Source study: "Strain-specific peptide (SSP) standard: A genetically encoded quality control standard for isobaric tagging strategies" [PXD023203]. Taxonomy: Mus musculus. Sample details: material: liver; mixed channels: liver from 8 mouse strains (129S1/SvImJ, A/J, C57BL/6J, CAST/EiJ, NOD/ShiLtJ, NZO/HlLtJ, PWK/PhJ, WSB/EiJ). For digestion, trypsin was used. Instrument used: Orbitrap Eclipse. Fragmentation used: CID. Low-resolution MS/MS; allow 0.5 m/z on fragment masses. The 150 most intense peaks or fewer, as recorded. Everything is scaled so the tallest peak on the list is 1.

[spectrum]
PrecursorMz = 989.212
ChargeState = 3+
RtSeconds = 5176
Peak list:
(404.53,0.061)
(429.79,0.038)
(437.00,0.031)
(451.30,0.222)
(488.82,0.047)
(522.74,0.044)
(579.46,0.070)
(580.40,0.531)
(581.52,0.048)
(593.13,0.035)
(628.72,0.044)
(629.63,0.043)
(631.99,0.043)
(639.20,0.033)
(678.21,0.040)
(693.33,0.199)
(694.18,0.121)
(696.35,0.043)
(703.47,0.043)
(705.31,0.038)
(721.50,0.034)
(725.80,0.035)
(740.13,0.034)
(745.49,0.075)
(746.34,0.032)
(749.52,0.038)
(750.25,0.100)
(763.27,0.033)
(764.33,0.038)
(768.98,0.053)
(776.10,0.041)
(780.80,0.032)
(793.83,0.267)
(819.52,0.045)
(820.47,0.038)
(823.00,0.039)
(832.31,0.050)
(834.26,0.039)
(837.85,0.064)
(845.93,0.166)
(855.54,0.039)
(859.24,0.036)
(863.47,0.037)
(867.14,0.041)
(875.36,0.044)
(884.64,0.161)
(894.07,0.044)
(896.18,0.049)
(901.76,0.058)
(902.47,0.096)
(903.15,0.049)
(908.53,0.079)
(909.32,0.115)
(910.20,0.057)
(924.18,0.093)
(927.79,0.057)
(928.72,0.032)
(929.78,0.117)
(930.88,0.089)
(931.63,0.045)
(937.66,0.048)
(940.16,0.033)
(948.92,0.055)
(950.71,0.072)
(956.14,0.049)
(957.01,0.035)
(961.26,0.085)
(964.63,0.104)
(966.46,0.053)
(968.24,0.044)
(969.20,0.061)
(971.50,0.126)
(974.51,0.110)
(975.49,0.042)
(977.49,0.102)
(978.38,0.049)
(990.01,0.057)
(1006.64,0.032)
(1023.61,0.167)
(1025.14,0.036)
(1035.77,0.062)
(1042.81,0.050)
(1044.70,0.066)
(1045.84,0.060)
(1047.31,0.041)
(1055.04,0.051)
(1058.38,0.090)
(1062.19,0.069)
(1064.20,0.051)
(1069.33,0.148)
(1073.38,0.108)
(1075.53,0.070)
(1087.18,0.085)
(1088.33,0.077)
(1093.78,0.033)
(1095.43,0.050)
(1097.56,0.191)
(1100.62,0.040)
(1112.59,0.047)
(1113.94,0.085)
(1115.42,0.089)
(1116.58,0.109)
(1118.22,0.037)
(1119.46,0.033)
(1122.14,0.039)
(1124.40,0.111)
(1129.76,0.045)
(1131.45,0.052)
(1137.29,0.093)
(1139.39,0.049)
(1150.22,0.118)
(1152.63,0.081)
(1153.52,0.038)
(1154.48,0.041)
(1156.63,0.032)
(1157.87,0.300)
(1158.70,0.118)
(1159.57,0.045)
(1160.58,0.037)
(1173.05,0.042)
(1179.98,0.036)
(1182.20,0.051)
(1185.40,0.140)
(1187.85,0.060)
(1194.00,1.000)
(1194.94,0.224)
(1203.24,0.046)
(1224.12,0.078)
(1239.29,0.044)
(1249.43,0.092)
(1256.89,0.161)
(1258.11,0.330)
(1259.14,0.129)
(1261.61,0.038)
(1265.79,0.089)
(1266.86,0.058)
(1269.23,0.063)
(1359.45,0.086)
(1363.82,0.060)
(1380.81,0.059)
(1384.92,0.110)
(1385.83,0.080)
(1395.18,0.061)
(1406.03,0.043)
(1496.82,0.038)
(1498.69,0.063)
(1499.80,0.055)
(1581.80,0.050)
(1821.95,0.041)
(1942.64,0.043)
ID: [TMTpro]-VVELLADIVQNSS[Formyl]LEDSQIEK[TMTpro] (moderate, 75%); else [TMTpro]-VVELLADIVQNS[Formyl]SLEDSQIEK[TMTpro] (very weak, 10%)
Species: Mus musculus | Measured neutral mass: 2964.614 Da
Assigned peaks (top candidate): 451.30 y1; 580.40 y2; 908.53 y5; 1023.61 y6; 1152.63 y7; 1265.79 y8; 1380.81 y9; 1581.80 y11; 855.54 y12++; 745.49 b4; 929.78 b6; 1044.70 b7; 1157.87 b8; 1256.89 b9; 1384.92 b10; 750.25 b11++; 793.83 b12++; 1073.38 b17++; 1137.29 b18++; 1194.00 b19++; 1258.11 b20++; 1249.43 b20-H2O++; 693.33 y3 or b10++; 581.52 y2 isotope; 746.34 b4 isotope; 930.88 b6 isotope; 1153.52 y7 isotope; 1158.70 b8 isotope; 1266.86 y8 isotope; 1385.83 b10 isotope